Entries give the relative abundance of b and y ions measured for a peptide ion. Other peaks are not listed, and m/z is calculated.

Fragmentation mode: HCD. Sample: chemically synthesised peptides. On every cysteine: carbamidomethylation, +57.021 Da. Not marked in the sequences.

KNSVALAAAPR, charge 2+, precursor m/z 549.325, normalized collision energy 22
243.145 13 = b2
272.172 7 = y2
330.177 4 = b3
343.209 9 = y3
414.246 14 = y4
429.246 12 = b4
485.277 27 = y10++
485.283 27 = y5
500.283 8 = b5
598.367 21 = y6
613.367 9 = b6
669.404 49 = y7
684.404 8 = b7
755.441 7 = b8
768.473 15 = y8
826.478 8 = b9
855.505 40 = y9
969.548 100 = y10

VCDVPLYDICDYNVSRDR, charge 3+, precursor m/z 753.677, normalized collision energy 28
175.119 7 = y1
260.106 16 = b2
375.133 41 = b3
455.230 2 = y7++
474.202 7 = b4
649.301 8 = y10++
706.815 1 = y11++
788.346 3 = y12++
844.888 4 = y13++
893.415 100 = y14++
909.454 5 = y7
942.949 10 = y15++
1000.463 32 = y16++
1024.481 2 = y8
1080.478 7 = y17++

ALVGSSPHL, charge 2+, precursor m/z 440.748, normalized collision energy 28
132.102 1 = y1
185.128 74 = b2
269.161 11 = y2
270.642 1 = y5++
284.197 5 = b3
341.218 1 = b4
348.687 10 = y7++
366.214 42 = y3
405.229 1 = y8++
453.246 6 = y4
540.278 14 = y5
597.299 100 = y6
696.367 85 = y7
809.452 1 = y8

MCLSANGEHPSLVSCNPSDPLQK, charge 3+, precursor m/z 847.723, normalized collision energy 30
147.113 9 = y1
275.171 13 = y2
292.078 82 = b2
388.255 3 = y3
392.714 6 = y7++
405.162 13 = b3
485.308 100 = y4
492.194 4 = b4
600.335 5 = y5
687.367 7 = y6
771.385 4 = y14++
784.420 37 = y7
839.914 8 = y15++
898.463 11 = y8
932.947 4 = y17++
989.968 7 = y18++
1025.487 14 = y19++
1058.494 9 = y9
1069.003 36 = y20++
1125.545 38 = y21++
1145.526 17 = y10
1205.560 5 = y22++
1244.594 5 = y11
1297.566 4 = b12
1396.635 6 = b13
1483.667 3 = b14
1541.763 19 = y14

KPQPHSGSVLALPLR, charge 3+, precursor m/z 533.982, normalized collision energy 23
175.119 4 = y1
193.132 1 = y3++
226.155 1 = b2
249.674 4 = y4++
294.666 6 = b5++
338.182 9 = b6++
341.734 11 = y6++
354.214 2 = b3
366.693 10 = b7++
385.256 51 = y3
410.209 29 = b8++
459.743 72 = b9++
498.340 44 = y4
516.285 85 = b10++
551.804 65 = b11++
569.377 100 = y5
588.325 9 = b5
608.346 30 = b12++
623.867 8 = y12++
656.872 1 = b13++
682.461 65 = y6
687.896 2 = y13++
732.379 1 = b7
736.423 16 = y14++
781.529 7 = y7
819.411 6 = b8
868.561 5 = y8
918.479 15 = b9
925.583 5 = y9
1012.615 5 = y10
1031.563 1 = b10
1102.600 2 = b11

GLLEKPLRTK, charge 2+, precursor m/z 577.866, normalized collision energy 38
147.113 21 = y1
171.113 18 = b2
248.160 2 = y2
284.197 13 = b3
307.703 2 = y5++
371.750 4 = y6++
404.262 3 = y3
413.239 1 = b4
436.272 1 = y7++
492.814 3 = y8++
517.346 4 = y4
614.398 100 = y5
742.493 35 = y6
871.536 34 = y7
984.620 14 = y8

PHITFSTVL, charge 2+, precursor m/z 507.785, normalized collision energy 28
132.102 71 = y1
231.170 35 = y2
235.119 27 = b2
298.663 3 = b5++
332.218 1 = y3
342.179 1 = b6++
348.203 14 = b3
392.703 4 = b7++
442.237 1 = b8++
449.251 15 = b4
596.319 31 = b5
683.351 18 = b6
784.399 100 = b7
883.467 31 = b8
917.509 2 = y8

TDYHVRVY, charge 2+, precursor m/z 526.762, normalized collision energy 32
182.081 25 = y1
217.082 33 = b2
281.150 4 = y2
337.193 90 = y5++
380.145 3 = b3
386.690 33 = b6++
418.724 84 = y6++
436.225 15 = b7++
437.251 37 = y3
476.238 28 = y7++
517.204 14 = b4
536.319 100 = y4
616.273 4 = b5
673.378 83 = y5
772.374 6 = b6
836.441 40 = y6
871.442 3 = b7
951.468 8 = y7

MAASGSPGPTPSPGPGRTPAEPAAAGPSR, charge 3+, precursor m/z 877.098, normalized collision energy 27
175.119 2 = y1
203.085 6 = b2
274.122 6 = b3
361.154 3 = b4
418.175 2 = b5
505.208 9 = b6
512.265 2 = y11++
717.876 2 = y15++
726.389 6 = y8
794.913 16 = y17++
803.886 2 = b18++
838.429 2 = y18++
855.432 6 = y9
857.382 3 = b10
886.956 26 = y19++
937.479 2 = y20++
986.006 15 = y21++
1014.516 13 = y22++
1023.522 5 = y11
1063.043 100 = y23++
1106.559 10 = y24++
1135.070 15 = y25++
1178.586 8 = y26++
1214.104 3 = y27++

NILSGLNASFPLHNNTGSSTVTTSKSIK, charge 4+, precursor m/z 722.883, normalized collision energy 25
147.113 8 = y1
228.134 100 = b2
260.197 2 = y2
341.218 30 = b3
347.229 4 = y3
382.729 3 = y7++
428.250 7 = b4
432.263 3 = y8++
485.272 5 = b5
526.303 2 = y10++
562.356 3 = y5
598.356 3 = b6
624.666 4 = y18+++
648.854 4 = y13++
663.404 4 = y6
673.688 8 = y19+++
702.699 9 = y20+++
726.378 10 = y21+++
762.897 7 = y15++
802.087 8 = y23+++
821.094 22 = y24+++
831.426 12 = y16++
847.436 4 = b16++
850.105 66 = y25+++
863.520 9 = y8
877.112 5 = b26+++
887.800 85 = y26+++
919.463 2 = b18++
936.495 58 = y18++
964.567 7 = y9
1010.029 22 = y19++
1051.599 6 = y10
1053.545 41 = y20++
1089.063 20 = y21++
1138.631 5 = y11
1146.085 28 = y22++
1195.653 7 = y12
1202.627 3 = y23++
1231.138 5 = y24++
1274.654 3 = y25++
1364.732 5 = b13

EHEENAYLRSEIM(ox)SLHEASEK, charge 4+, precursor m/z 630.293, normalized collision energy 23
147.113 12 = y1
267.109 34 = b2
350.667 6 = y6++
396.151 6 = b3
563.267 14 = y5
627.312 14 = y16+++
665.326 17 = y17+++
700.326 22 = y6
708.341 19 = y18+++
751.355 100 = y19+++
791.354 17 = b20+++
823.414 7 = y14++

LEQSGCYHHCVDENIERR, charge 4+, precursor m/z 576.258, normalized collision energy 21
166.114 2 = y2++
175.119 1 = y1
243.134 33 = b2
331.220 1 = y2
344.198 1 = y5++
371.193 6 = b3
408.720 4 = y6++
443.211 1 = y10+++
458.225 2 = b4
543.251 1 = y12+++
595.783 1 = y9++
596.595 2 = y13+++
615.602 17 = y14+++
644.613 41 = y15+++
664.312 2 = y10++
687.299 100 = y16+++
730.313 19 = y17+++
732.842 1 = y11++
743.796 1 = b12++
808.317 1 = b13++
814.373 1 = y12++
966.415 1 = y15++
986.402 1 = b16++